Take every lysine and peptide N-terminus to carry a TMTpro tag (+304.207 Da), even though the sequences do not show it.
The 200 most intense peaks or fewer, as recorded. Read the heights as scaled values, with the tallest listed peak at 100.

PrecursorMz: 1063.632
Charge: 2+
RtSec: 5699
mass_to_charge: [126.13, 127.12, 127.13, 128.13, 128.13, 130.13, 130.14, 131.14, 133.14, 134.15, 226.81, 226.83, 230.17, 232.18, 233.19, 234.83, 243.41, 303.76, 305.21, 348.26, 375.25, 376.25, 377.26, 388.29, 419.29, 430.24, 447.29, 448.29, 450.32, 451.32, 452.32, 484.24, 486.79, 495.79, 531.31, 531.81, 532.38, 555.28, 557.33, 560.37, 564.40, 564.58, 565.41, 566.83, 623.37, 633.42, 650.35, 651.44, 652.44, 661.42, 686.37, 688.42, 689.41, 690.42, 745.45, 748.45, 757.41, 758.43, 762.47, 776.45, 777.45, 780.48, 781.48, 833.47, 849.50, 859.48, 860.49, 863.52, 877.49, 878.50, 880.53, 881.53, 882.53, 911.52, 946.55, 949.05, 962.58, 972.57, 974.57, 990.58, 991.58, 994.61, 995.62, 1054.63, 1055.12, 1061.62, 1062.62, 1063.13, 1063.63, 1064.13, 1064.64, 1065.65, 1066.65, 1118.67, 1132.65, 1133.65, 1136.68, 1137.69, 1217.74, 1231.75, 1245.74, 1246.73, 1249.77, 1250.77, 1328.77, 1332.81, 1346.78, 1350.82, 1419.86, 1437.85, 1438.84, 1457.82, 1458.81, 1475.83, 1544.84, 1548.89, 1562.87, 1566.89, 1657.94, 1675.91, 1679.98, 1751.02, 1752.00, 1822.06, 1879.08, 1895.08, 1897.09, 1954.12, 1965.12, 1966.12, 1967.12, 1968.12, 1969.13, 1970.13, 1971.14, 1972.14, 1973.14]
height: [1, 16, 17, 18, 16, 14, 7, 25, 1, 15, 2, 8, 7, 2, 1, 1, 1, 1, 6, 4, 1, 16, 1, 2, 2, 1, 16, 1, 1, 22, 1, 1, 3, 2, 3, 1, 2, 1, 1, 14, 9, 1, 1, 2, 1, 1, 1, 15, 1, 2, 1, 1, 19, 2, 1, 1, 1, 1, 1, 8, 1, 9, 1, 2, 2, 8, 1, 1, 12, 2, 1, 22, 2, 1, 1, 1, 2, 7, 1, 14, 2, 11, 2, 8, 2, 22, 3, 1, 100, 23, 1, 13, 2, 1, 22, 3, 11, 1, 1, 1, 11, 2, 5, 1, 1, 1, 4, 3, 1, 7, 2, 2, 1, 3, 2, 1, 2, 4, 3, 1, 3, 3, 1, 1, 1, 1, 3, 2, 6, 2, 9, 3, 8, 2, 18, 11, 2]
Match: AALESTLAAITESLK [99%]
Elemental formula: C82[13C]14H166N18[15N]4O30; Calculated mass: 2125.2491 Da; Explained intensity: 84%; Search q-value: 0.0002
Peak annotations:
| m/z | ion |
|---|---|
| 126.13 | reporter ion |
| 127.12 | reporter ion |
| 127.13 | reporter ion |
| 128.13 | reporter ion |
| 128.13 | reporter ion |
| 130.13 | reporter ion |
| 130.14 | reporter ion |
| 131.14 | reporter ion |
| 133.14 | reporter ion |
| 134.15 | reporter ion |
| 305.21 | tag ion |
| 348.26 | a1 |
| 376.25 | b1 |
| 377.26 | b1 13C |
| 419.29 | a2 |
| 447.29 | b2 |
| 448.29 | b2 13C |
| 451.32 | y1 |
| 452.32 | y1 13C |
| 532.38 | a3 |
| 560.37 | b3 |
| 564.40 | y2 |
| 565.41 | y2 13C |
| 633.42 | y3-H2O |
| 651.44 | y3 |
| 652.44 | y3 13C |
| 661.42 | a4 |
| 689.41 | b4 |
| 690.42 | b4 13C |
| 748.45 | a5 |
| 758.43 | b5-H2O |
| 762.47 | y4-H2O |
| 776.45 | b5 |
| 777.45 | b5 13C |
| 780.48 | y4 |
| 781.48 | y4 13C |
| 849.50 | a6 |
| 859.48 | b6-H2O |
| 860.49 | b6-H2O 13C |
| 863.52 | y5-H2O |
| 877.49 | b6 |
| 878.50 | b6 13C |
| 881.53 | y5 |
| 882.53 | y5 13C |
| 962.58 | a7 |
| 972.57 | b7-H2O |
| 990.58 | b7 |
| 991.58 | b7 13C |
| 994.61 | y6 |
| 995.62 | y6 13C |
| 1054.63 | precursor-H2O++ |
| 1055.12 | precursor-H2O++ 13C |
| 1061.62 | b8 |
| 1062.62 | b8 13C |
| 1063.63 | precursor++ |
| 1064.13 | precursor++ 13C |
| 1064.64 | precursor++ 13C2 |
| 1065.65 | y7 |
| 1066.65 | y7 13C |
| 1118.67 | y8-H2O |
| 1132.65 | b9 |
| 1133.65 | b9 13C |
| 1136.68 | y8 |
| 1137.69 | y8 13C |
| 1217.74 | a10 |
| 1231.75 | y9-H2O |
| 1245.74 | b10 |
| 1246.73 | b10 13C |
| 1249.77 | y9 |
| 1250.77 | y9 13C |
| 1328.77 | b11-H2O |
| 1332.81 | y10-H2O |
| 1346.78 | b11 |
| 1350.82 | y10 |
| 1437.85 | y11 |
| 1438.84 | y11 13C |
| 1457.82 | b12-H2O |
| 1475.83 | b12 |
| 1544.84 | b13-H2O |
| 1548.89 | y12-H2O |
| 1562.87 | b13 |
| 1566.89 | y12 |
| 1657.94 | b14-H2O |
| 1679.98 | y13 |
| 1751.02 | y14 |

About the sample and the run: For digestion, trypsin was used. The instrument used was Orbitrap Fusion Lumos.